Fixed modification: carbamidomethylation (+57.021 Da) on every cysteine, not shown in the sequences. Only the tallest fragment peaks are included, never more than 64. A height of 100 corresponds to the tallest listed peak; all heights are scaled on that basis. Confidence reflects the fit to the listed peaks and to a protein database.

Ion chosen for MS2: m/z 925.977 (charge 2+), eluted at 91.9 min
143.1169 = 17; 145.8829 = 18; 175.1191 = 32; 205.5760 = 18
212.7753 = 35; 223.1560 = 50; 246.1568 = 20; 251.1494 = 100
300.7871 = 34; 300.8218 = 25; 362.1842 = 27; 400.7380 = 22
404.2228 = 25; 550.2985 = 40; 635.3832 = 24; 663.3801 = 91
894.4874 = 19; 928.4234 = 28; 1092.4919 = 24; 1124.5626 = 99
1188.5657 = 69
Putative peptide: HLEGLLPVGM[+15.9949]PTADTQR
Confidence in the match: 0.90
PTMs: oxidation on M10
Matched intensity: 68%
Bond coverage: 5 of 16
Protein: Sodium-coupled neutral amino acid transporter 3 (Slc38a3, Q9JHZ9)
Residues: 18-34
Species: Rattus norvegicus
Order taken from the database: H1-L2, E3-L5, P7-D14, T15-Q16
Ion assignments: {"y1": 175.12, "a2": 223.16, "b2": 251.15, "b3-H2O": 362.18, "y3": 404.22, "b5": 550.30, "a6": 635.38, "b6": 663.38, "y11-CH4SO": 1124.56, "y11": 1188.57}

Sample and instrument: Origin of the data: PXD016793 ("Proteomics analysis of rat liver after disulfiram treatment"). The sample material stems from Rattus norvegicus. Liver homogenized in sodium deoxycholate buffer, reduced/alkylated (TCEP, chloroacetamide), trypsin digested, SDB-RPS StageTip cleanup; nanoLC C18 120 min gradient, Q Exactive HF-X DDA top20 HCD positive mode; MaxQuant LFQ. Experimental condition: strain: Sprague-Dawley; material: liver; treatment: disulfiram; dose: 100 mg/kg body weight; medium: standard diet; time: 12 weeks. Peptides were generated by digestion with trypsin. Spectra were acquired by HCD fragmentation.